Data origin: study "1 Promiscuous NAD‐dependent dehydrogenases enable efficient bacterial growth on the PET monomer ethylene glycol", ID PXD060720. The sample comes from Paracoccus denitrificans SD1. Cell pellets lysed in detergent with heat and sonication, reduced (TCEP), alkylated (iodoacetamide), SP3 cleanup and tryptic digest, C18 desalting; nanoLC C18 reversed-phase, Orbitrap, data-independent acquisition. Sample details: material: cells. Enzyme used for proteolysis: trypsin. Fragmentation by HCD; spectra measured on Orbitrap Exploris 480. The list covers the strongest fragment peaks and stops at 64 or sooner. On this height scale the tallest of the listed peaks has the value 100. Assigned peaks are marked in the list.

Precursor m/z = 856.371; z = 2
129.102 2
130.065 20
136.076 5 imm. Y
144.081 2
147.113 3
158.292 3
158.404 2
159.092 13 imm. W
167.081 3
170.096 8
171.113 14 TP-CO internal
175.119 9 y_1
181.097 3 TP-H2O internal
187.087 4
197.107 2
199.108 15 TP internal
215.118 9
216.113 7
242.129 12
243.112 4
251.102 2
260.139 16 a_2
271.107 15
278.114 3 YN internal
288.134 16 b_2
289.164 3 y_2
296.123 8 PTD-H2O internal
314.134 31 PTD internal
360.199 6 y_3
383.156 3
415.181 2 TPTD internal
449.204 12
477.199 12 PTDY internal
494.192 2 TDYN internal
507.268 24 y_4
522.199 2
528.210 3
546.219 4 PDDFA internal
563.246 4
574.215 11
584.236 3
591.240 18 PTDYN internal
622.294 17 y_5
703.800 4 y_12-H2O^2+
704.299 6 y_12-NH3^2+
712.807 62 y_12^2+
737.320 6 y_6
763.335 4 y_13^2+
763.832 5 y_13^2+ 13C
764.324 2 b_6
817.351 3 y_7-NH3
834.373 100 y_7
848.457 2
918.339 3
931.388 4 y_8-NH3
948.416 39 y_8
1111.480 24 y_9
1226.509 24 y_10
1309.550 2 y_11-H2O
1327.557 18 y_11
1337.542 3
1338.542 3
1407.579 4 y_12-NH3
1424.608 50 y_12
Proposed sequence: WTPTDYNPDDFANR
Posterior probability: 99%
Not ruled out: none found
Calculated mass: 1710.7274 Da | Observed mass: 1710.727 Da | Order not shown by the fragments: none